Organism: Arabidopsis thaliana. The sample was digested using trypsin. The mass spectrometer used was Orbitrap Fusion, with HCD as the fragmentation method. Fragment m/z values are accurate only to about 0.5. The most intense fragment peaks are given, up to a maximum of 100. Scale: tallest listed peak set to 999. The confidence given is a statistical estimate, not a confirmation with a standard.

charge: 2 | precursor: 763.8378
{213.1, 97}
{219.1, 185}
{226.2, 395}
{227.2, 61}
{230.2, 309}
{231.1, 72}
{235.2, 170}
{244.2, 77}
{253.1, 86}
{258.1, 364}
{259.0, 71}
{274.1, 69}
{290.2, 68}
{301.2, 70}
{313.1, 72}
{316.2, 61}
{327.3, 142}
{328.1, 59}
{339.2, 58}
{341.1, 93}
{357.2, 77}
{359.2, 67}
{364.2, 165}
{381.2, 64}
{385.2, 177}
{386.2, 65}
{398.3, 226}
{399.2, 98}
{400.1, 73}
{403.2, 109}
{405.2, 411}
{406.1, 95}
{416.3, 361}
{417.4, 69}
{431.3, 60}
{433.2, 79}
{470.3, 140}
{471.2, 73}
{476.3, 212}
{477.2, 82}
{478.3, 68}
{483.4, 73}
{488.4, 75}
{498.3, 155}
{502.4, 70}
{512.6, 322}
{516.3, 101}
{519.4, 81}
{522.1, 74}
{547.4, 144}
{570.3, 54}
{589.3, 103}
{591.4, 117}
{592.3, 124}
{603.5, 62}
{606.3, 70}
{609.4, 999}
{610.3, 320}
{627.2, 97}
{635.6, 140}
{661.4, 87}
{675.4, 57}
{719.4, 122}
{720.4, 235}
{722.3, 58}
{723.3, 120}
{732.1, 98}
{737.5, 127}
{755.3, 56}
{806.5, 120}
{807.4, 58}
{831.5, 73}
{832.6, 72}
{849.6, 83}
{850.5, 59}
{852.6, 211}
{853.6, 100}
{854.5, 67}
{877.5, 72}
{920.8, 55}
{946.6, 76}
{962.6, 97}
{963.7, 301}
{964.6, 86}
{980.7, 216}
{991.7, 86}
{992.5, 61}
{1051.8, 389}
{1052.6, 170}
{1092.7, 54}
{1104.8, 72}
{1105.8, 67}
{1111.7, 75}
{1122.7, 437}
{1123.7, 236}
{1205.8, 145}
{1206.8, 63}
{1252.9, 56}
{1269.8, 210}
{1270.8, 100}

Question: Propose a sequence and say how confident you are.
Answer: AWM(ox)AAQDQPHENL
Estimated confidence: 99%

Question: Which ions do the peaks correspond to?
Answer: 512.6 -> y4+, 609.4 -> y5+, 737.5 -> y6+, 852.6 -> y7+, 980.7 -> y8+, 1051.8 -> y9+, 1122.7 -> y10+, 1269.8 -> y11+, 635.6 -> y11++, 258.1 -> b2+, 405.2 -> b3+, 476.3 -> b4+, 547.4 -> b5+, 675.4 -> b6+, 591.4 -> y5-H2O+, 962.6 -> y8-H2O+, 963.7 -> y8-NH3+, 1104.8 -> y10-H2O+, 230.2 -> a2+, 519.4 -> a5+, 406.1 -> b3+ iso1, 477.2 -> b4+ iso1, 610.3 -> y5+ iso1, 853.6 -> y7+ iso1, 964.6 -> y8-NH3+ iso1, 1052.6 -> y9+ iso1, 1123.7 -> y10+ iso1, 1270.8 -> y11+ iso1